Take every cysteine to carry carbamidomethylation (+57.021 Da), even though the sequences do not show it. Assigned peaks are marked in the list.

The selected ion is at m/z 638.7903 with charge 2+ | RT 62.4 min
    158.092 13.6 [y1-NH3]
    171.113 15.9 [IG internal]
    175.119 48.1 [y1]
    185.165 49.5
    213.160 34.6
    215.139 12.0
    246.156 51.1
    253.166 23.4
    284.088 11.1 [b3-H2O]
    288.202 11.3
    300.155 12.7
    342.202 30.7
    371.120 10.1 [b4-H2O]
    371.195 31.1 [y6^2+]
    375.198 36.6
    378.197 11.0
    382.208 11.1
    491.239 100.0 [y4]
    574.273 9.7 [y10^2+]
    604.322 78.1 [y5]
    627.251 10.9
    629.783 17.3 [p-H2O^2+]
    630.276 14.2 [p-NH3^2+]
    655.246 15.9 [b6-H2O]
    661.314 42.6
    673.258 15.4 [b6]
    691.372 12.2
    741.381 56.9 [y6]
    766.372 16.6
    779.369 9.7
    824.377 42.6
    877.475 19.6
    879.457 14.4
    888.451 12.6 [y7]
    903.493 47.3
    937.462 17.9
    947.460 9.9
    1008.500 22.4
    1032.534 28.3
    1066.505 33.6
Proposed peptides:
* EGDSFHIGQMR, 0.99
Chemical formula: C53H81N17O18S
Precursor error: -0.4 ppm
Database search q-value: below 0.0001
Source protein: Metallo-beta-lactamase family protein (SPO1030, Q5LUM3)
Residues: 144-154
Species: Ruegeria pomeroyi
Precursor neutral mass: 1275.566 Da
Residues whose order the peaks leave open: G2-S4, G8-M10

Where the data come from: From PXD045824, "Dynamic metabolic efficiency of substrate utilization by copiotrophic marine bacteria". Organisms in this study: Alteromonas macleodii and Ruegeria pomeroyi DSS-3. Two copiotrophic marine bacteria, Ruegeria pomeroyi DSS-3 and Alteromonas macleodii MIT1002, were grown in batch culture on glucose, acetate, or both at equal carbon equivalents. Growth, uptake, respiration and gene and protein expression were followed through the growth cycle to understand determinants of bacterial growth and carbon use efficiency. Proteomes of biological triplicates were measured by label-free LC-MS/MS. Experimental condition: strain: DSS-3; material: cells; medium: glucose + acetate. Protease for the digest: trypsin. What were the spectra measured on? Orbitrap Fusion.